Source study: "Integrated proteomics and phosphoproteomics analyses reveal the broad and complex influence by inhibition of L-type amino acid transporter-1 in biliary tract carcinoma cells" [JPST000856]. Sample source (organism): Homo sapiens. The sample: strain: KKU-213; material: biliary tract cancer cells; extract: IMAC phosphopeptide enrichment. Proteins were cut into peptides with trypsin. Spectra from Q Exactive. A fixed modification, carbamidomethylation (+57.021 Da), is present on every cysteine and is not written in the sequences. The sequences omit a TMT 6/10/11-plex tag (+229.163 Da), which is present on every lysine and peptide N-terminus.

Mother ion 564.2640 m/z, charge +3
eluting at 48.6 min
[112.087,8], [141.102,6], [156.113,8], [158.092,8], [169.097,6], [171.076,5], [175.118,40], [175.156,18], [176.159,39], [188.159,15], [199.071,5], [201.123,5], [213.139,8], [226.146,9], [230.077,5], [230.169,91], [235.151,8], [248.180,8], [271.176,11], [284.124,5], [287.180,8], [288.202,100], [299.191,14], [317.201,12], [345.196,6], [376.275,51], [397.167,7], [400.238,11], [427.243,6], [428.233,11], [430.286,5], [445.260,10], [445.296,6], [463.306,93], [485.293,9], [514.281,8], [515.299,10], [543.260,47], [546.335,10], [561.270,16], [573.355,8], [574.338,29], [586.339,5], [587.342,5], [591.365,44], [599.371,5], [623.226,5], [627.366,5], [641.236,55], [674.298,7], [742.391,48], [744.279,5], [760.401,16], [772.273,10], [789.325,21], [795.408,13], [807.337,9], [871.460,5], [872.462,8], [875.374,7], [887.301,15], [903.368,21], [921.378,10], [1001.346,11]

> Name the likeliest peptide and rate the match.
1. S(ph)EDMDNVQSK: secure

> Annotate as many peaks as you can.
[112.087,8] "?", [141.102,6] "?", [156.113,8] "?", [158.092,8] "?", [169.097,6] "?", [171.076,5] "?", [175.118,40] "?", [175.156,18] "?", [176.159,39] "?", [188.159,15] "?", [199.071,5] "?", [201.123,5] "?", [213.139,8] "?", [226.146,9] "?", [230.077,5] "DN internal", [230.169,91] "whole tag", [235.151,8] "?", [248.180,8] "?", [271.176,11] "?", [284.124,5] "?", [287.180,8] "y3-H2O^2", [288.202,100] "?", [299.191,14] "?", [317.201,12] "?", [345.196,6] "?", [376.275,51] "y1", [397.167,7] "b1", [400.238,11] "?", [427.243,6] "?", [428.233,11] "b2-H3PO4", [430.286,5] "?", [445.260,10] "?", [445.296,6] "y2-H2O", [463.306,93] "y2", [485.293,9] "?", [514.281,8] "?", [515.299,10] "?", [543.260,47] "b3-H3PO4", [546.335,10] "?", [561.270,16] "?", [573.355,8] "y3-H2O", [574.338,29] "y3-NH3", [586.339,5] "?", [587.342,5] "?", [591.365,44] "y3", [599.371,5] "?", [623.226,5] "b3-H2O", [627.366,5] "?", [641.236,55] "b3", [674.298,7] "b4-H3PO4", [742.391,48] "?", [744.279,5] "a4", [760.401,16] "?", [772.273,10] "b4", [789.325,21] "b5-H3PO4", [795.408,13] "?", [807.337,9] "?", [871.460,5] "?", [872.462,8] "?", [875.374,7] "?", [887.301,15] "b5", [903.368,21] "b6-H3PO4", [921.378,10] "?", [1001.346,11] "b6"

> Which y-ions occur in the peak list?
y1, y2 and y3.

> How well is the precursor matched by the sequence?
Calculation gives m/z 564.2635, hence an error of +0.9 ppm.